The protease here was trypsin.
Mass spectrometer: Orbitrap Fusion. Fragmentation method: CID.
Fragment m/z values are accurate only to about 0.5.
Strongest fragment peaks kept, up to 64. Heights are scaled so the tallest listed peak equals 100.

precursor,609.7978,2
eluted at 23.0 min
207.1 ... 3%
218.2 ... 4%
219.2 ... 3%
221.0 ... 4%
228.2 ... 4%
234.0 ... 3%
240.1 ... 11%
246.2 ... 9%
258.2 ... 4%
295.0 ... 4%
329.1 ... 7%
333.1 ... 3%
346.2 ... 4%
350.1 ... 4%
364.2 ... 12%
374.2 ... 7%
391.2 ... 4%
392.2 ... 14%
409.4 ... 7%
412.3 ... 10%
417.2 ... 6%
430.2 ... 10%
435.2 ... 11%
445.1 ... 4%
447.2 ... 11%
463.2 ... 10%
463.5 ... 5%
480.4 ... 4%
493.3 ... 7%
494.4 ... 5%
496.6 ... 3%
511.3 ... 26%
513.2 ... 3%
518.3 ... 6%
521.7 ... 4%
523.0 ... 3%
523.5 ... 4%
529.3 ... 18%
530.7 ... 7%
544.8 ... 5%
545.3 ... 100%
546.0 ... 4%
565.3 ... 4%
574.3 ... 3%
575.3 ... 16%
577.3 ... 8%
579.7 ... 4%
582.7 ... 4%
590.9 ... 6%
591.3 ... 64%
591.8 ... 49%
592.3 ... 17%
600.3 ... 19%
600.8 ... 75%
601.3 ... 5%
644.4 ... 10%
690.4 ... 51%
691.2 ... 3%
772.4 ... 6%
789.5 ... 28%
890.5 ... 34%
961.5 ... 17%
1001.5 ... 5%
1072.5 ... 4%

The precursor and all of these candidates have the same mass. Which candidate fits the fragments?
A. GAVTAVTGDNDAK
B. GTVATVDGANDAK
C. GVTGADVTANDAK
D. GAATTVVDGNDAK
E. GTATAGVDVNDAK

The answer is GTVATVDGANDAK, option B.

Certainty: secure
Fragment matches:
| m/z | ion |
|---|---|
| 218.2 | y2+ |
| 240.1 | b3-H2O+ |
| 258.2 | b3+ |
| 329.1 | b4+ |
| 333.1 | y3+ |
| 412.3 | b5-H2O+ |
| 430.2 | b5+ or y4-NH3+ |
| 447.2 | y4+ |
| 511.3 | b6-H2O+ |
| 518.3 | y5+ |
| 529.3 | b6+ |
| 575.3 | y6+ |
| 600.8 | prec-H2O++ |
| 644.4 | b7+ |
| 690.4 | y7+ |
| 691.2 | y7+ isotope |
| 789.5 | y8+ |
| 890.5 | y9+ |
| 961.5 | y10+ |
| 1001.5 | b11+ |
| 1072.5 | b12+ |